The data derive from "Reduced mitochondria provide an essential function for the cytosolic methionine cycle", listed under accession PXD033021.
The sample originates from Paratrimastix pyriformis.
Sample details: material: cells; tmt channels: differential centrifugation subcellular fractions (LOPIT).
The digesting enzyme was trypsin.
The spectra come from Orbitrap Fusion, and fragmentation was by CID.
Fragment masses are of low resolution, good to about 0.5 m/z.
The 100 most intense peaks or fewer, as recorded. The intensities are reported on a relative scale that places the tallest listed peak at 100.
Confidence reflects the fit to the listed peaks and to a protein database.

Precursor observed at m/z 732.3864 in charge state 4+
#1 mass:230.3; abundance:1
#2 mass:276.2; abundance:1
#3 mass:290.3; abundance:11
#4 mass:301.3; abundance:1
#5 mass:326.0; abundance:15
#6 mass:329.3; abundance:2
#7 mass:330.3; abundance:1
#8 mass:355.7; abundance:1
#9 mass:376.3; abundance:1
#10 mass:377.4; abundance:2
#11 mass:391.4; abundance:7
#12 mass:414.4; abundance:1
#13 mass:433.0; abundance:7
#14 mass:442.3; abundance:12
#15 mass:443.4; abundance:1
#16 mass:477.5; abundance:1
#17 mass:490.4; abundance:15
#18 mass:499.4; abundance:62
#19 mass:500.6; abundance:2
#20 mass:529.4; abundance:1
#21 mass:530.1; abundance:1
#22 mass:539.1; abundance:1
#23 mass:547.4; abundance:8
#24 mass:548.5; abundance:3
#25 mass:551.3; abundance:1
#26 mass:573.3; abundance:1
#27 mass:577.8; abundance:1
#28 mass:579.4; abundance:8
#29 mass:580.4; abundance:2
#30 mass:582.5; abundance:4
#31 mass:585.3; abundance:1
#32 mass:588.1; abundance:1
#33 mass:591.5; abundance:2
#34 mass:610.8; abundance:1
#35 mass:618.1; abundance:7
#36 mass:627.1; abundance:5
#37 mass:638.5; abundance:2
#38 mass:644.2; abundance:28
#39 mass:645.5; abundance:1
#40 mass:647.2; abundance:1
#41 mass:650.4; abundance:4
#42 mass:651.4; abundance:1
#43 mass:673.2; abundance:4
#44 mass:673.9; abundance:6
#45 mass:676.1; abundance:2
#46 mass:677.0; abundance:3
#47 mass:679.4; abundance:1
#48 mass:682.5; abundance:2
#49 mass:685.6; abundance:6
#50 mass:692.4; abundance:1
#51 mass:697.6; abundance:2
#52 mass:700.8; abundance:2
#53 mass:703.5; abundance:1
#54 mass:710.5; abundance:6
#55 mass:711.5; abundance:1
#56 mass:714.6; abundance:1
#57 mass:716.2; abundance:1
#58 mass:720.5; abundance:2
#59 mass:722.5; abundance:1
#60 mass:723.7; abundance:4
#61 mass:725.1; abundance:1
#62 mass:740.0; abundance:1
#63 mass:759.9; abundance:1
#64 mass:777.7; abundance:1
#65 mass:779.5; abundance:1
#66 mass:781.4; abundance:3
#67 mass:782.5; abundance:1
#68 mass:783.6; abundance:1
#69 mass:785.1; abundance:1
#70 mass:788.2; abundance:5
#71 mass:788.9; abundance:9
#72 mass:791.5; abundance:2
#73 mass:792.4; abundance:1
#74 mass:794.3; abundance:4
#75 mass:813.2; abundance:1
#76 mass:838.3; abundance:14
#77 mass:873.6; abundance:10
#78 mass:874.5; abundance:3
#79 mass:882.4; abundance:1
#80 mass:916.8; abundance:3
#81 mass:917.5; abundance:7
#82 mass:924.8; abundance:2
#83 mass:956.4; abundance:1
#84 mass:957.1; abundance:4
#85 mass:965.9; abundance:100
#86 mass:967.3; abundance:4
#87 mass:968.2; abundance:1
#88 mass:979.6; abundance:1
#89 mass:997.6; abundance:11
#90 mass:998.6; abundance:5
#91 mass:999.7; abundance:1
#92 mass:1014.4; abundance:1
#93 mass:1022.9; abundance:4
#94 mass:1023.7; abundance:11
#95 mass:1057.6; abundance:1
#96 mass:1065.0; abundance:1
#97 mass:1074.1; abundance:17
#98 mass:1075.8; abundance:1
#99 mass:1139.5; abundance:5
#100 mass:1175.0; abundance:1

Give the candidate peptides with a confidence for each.
[+229.1629]-VIHAMTDPSAVDDK[+229.1629]DYYGNK[+229.1629]
P(correct): 99%

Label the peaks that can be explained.
y(13)++ = 965.9 | b(7)++ = 499.4 | y(13)+++ = 644.2 | b(4)++ = 326.0 | y(2) = 490.4 | y(10)++ = 838.3 | b(2) or b(6)++ = 442.3 | b(3)++ = 290.3 | b(7) = 997.6 | y(5) or y(11)++ = 873.6 | b(3) = 579.4 | y(3) = 547.4 | b(5)++ = 391.4 | y(4) = 710.5 | b(10)++ = 627.1 | b(7) 13C = 998.6 | b(4) = 650.4 | y(3) 13C = 548.5 | b(5) = 781.4 | b(9)++ = 591.5 | b(1) = 329.3 | b(3) 13C = 580.4 | b(4) 13C = 651.4 | y(4) 13C = 711.5 | b(5) 13C = 782.5

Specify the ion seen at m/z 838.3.
It is y(10)++ at m/z 838.3: the last 10 residues (VDDKDYYGNK), charge 2+.